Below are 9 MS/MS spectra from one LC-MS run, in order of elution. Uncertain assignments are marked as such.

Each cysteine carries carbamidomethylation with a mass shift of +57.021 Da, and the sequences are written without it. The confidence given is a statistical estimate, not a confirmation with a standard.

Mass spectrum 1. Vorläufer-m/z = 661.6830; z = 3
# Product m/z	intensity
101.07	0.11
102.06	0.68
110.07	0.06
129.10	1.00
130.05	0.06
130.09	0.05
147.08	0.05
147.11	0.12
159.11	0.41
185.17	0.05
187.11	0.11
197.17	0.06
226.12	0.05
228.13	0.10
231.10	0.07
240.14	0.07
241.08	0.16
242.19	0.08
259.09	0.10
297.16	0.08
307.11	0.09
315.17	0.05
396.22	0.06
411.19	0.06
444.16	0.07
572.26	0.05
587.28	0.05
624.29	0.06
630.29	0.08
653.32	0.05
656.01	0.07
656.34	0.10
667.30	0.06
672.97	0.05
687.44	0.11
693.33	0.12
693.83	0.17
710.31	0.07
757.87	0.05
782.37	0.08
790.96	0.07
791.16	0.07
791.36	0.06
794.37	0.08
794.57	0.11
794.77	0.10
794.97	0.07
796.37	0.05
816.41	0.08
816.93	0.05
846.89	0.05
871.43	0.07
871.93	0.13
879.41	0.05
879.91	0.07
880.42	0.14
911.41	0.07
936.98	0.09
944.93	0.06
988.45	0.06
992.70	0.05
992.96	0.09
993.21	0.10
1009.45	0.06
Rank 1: no peptide assigned

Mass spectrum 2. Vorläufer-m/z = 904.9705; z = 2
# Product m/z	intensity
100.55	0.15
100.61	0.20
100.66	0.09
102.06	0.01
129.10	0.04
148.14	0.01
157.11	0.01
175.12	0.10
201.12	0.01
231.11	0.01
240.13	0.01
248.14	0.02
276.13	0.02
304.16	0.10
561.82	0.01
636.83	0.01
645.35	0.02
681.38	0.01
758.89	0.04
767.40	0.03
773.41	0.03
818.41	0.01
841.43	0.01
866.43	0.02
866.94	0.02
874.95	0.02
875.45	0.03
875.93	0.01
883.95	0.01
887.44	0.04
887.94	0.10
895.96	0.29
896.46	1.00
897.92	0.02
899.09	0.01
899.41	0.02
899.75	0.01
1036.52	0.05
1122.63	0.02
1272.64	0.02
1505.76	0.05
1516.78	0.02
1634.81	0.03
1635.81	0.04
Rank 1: QFPFPRP(+15.99)PHQKEER (outside chance); else QFPFPRPP(+15.99)HQKEER (outside chance); else QFPFPRPPH(+15.99)QKEER (outside chance)
Ion assignments, assuming the first: 102.06 is E immonium; 157.11 is y_1-18; 175.12 is y_1; 248.14 is a_2; 276.13 is b_2; 304.16 is y_2; 636.83 is y_10-17^2; 645.35 is y_10^2; 758.89 is y_12-17^2; 767.40 is y_12^2; 773.41 is b_6; 895.96 is precursor-18^2; 896.46 is precursor-17^2; 1036.52 is y_8; 1272.64 is y_10-17; 1505.76 is b_12; 1516.78 is y_12-17; 1634.81 is b_13; 1635.81 is b_13 isotope

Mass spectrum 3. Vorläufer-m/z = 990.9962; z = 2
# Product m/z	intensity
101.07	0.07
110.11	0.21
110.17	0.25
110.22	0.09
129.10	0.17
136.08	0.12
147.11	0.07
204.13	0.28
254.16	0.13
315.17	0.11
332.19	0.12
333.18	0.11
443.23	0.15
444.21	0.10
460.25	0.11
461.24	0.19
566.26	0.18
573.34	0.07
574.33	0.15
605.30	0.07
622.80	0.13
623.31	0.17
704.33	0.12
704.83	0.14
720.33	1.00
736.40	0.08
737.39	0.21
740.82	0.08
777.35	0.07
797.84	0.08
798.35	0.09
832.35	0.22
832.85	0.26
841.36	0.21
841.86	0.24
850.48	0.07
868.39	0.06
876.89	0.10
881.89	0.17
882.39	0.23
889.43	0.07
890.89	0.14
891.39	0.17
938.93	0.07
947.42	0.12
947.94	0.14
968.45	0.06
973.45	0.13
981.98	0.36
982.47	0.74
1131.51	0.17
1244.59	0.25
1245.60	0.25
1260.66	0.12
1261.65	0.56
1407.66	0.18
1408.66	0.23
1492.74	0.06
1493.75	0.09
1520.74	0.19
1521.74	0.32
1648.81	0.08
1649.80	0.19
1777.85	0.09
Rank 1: RPSYTN(+0.98)GPQEIYIQQGK picked at isotope +1 (uncertain); else RPSYTN(+0.98)GPQEIYIQQ(+0.98)GK (outside chance); else RPSYTN(+0.98)GPQEIYIQ(+0.98)QGK (outside chance)
Ion assignments, assuming the first: 101.07 is Q immonium; 129.10 is y_1-18; 136.08 is Y immonium; 147.11 is y_1; 204.13 is y_2; 254.16 is b_2; 315.17 is y_3-17; 332.19 is y_3; 443.23 is y_4-17; 460.25 is y_4; 566.26 is b_10^2; 573.34 is y_5; 605.30 is b_5; 622.80 is b_11^2; 623.31 is b_11^2 isotope; 704.33 is b_12^2; 704.83 is b_12^2 isotope; 720.33 is b_6; 736.40 is y_6; 777.35 is b_7; 981.98 is precursor-17^2; 982.47 is precursor-17^2 isotope; 1131.51 is b_10; 1244.59 is b_11; 1245.60 is b_11 isotope; 1260.66 is y_11; 1407.66 is b_12; 1408.66 is b_12 isotope; 1492.74 is a_13; 1493.75 is a_13 isotope; 1520.74 is b_13; 1521.74 is b_13 isotope; 1648.81 is b_14

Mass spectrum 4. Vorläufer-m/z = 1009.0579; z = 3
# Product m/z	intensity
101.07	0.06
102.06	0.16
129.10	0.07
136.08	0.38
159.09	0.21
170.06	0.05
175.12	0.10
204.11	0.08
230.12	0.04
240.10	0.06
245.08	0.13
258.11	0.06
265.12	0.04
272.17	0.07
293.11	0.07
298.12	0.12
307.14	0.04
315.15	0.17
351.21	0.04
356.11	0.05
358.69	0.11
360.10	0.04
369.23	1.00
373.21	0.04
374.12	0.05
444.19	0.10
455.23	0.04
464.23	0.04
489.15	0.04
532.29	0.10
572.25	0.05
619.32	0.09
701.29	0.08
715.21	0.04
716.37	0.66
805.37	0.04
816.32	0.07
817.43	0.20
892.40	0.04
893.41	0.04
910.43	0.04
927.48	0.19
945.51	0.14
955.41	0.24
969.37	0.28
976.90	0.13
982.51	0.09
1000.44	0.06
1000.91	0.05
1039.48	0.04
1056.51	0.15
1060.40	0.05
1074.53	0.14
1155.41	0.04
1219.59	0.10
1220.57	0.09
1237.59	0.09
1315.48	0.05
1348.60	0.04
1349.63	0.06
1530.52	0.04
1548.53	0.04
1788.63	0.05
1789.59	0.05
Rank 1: no peptide assigned

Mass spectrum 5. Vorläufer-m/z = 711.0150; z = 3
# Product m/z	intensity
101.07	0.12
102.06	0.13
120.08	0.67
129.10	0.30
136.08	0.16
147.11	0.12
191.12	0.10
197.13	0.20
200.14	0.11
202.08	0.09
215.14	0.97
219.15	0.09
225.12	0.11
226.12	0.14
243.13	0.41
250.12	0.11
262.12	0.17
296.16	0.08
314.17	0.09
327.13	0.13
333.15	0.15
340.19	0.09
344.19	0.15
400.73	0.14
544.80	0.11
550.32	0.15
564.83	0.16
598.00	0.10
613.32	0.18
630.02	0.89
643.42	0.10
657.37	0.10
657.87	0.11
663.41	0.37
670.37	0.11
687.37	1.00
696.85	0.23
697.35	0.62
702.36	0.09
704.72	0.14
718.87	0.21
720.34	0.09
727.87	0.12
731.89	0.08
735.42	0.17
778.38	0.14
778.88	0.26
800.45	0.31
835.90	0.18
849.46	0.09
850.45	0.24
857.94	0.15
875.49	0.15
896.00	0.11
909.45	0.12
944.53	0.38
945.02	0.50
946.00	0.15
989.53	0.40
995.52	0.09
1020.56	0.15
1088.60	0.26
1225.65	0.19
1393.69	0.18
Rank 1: ELAFNYPSEMVN(+0.98)GVFERK (probable)
Ion assignments: 102.06 is a_1; 120.08 is F immonium; 129.10 is y_1-18; 136.08 is Y immonium; 147.11 is y_1; 215.14 is a_2; 225.12 is b_2-18; 243.13 is b_2; 296.16 is b_3-18; 314.17 is b_3; 333.15 is AFN internal; 697.35 is y_12^2; 720.34 is b_6-18; 735.42 is y_6; 778.88 is y_13^2; 835.90 is y_14^2; 850.45 is y_7; 909.45 is y_15^2; 1393.69 is y_12

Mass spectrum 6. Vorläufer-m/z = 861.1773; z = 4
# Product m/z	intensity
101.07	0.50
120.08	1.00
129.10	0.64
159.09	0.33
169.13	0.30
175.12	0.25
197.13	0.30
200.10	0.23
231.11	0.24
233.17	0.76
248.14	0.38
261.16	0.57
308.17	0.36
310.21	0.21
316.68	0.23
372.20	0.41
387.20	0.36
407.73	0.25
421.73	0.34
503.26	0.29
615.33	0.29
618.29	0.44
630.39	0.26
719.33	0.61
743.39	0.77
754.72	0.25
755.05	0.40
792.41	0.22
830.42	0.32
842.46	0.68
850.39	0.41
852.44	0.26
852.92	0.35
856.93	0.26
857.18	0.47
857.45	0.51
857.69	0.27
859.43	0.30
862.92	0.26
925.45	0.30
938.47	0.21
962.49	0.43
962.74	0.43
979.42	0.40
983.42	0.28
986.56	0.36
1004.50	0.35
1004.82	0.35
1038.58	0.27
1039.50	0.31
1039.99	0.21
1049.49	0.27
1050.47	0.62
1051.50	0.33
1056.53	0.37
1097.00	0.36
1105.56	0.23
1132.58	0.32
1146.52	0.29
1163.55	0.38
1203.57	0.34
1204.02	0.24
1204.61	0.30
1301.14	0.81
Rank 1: unknown

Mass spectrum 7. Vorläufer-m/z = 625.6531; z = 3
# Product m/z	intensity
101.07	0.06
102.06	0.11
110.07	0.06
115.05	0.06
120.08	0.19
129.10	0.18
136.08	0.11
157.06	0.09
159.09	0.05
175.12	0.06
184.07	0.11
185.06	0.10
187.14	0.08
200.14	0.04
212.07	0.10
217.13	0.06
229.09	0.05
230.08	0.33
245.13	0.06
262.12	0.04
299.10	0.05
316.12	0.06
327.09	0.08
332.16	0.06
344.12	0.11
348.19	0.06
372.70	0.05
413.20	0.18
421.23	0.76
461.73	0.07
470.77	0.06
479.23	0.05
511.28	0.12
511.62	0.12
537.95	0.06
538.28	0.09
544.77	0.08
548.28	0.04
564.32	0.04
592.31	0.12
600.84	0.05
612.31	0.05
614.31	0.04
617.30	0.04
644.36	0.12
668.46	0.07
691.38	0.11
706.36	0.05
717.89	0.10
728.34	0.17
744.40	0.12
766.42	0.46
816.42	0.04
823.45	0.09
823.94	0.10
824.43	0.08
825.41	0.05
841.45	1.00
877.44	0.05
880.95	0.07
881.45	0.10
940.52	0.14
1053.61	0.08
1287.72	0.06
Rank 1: NNN(+0.98)PFSFLVPPKESQR (favoured); else NN(+0.98)NPFSFLVPPKESQR (outside chance); else N(+0.98)NNPFSFLVPPKESQR (outside chance)
Ion assignments, assuming the first: 101.07 is Q immonium; 102.06 is E immonium; 120.08 is F immonium; 175.12 is y_1; 212.07 is b_2-17; 217.13 is PF-28 internal; 229.09 is b_2; 230.08 is NN(+0.98) internal; 245.13 is PF internal; 316.12 is a_3; 327.09 is b_3-17; 332.16 is PFS internal; 344.12 is b_3; 348.19 is SFL internal; 372.70 is y_6^2; 421.23 is y_7^2; 470.77 is y_8^2; 511.28 is y_13^3; 511.62 is y_13^3 isotope; 592.31 is PFSFL internal; 600.84 is y_10^2; 644.36 is y_11^2; 691.38 is PFSFLV internal; 717.89 is y_12^2; 744.40 is y_6; 766.42 is y_13^2; 823.45 is y_7-18; 823.94 is y_14^2; 824.43 is y_7-17; 841.45 is y_7; 880.95 is y_15^2; 881.45 is y_15^2 isotope; 940.52 is y_8; 1053.61 is y_9; 1287.72 is y_11

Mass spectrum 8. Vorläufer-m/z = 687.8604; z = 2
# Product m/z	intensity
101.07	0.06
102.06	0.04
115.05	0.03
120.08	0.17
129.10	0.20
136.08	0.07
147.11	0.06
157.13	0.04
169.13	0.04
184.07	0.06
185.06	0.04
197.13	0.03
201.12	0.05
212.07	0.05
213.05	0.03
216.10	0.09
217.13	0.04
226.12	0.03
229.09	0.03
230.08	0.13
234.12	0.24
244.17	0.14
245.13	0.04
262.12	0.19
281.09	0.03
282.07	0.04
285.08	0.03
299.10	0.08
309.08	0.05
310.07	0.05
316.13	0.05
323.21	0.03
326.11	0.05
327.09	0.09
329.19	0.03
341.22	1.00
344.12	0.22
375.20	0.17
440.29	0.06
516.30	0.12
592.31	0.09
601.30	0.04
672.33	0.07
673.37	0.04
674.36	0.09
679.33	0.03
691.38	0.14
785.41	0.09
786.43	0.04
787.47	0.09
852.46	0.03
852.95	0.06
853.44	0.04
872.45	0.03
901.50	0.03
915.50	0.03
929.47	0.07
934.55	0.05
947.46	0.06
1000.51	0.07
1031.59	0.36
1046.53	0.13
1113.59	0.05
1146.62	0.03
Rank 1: NN(+0.98)NPFSFLVPPK (uncertain); else N(+0.98)NNPFSFLVPPK (outside chance); else NNN(+0.98)PFSFLVPPK (outside chance)
Ion assignments, assuming the first: 120.08 is F immonium; 129.10 is y_1-18; 147.11 is y_1; 169.13 is VP-28 internal; 197.13 is VP internal; 212.07 is b_2-18; 213.05 is b_2-17; 217.13 is PF-28 internal; 230.08 is b_2; 244.17 is y_2; 245.13 is PF internal; 316.13 is a_3; 323.21 is y_3-18; 326.11 is b_3-18; 327.09 is b_3-17; 341.22 is y_3; 344.12 is b_3; 440.29 is y_4; 516.30 is y_9^2; 592.31 is PFSFL internal; 691.38 is PFSFLV internal; 787.47 is y_7; 934.55 is y_8; 1031.59 is y_9

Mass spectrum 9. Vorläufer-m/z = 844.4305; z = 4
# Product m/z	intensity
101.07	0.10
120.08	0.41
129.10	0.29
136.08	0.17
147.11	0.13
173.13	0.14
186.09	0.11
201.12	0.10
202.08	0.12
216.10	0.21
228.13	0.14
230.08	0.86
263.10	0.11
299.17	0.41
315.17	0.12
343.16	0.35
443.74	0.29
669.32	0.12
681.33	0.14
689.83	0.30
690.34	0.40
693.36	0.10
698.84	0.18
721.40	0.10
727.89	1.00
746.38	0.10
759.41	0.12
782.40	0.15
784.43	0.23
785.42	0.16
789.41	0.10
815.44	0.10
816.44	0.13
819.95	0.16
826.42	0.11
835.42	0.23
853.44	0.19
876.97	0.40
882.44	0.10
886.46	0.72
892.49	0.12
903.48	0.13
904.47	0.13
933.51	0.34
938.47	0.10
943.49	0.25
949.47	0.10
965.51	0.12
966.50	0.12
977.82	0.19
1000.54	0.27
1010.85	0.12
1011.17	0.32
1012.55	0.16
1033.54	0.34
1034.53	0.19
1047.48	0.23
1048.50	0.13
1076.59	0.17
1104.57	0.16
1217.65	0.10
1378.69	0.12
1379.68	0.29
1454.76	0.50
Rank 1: N(+0.98)FLAGSQDNVISQIPSQVQELAFPGSAQAVEK picked at isotope +1 (probable)
Ion assignments: 101.07 is Q immonium; 120.08 is F immonium; 129.10 is y_1-18; 147.11 is y_1; 216.10 is AGS internal; 263.10 is b_2; 299.17 is QAV internal; 315.17 is SQV internal; 443.74 is y_9^2; 669.32 is PSQVQE internal; 789.41 is y_8; 886.46 is y_9; 943.49 is y_18^2; 1033.54 is y_10; 1047.48 is b_10; 1104.57 is y_11; 1217.65 is y_12

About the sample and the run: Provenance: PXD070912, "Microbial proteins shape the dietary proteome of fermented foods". Sample conditions: material: tempeh; extract: SDS lysate, S-Trap tryptic peptides. The enzyme used for digestion was trypsin. Run on Orbitrap Exploris 480, fragmented with HCD.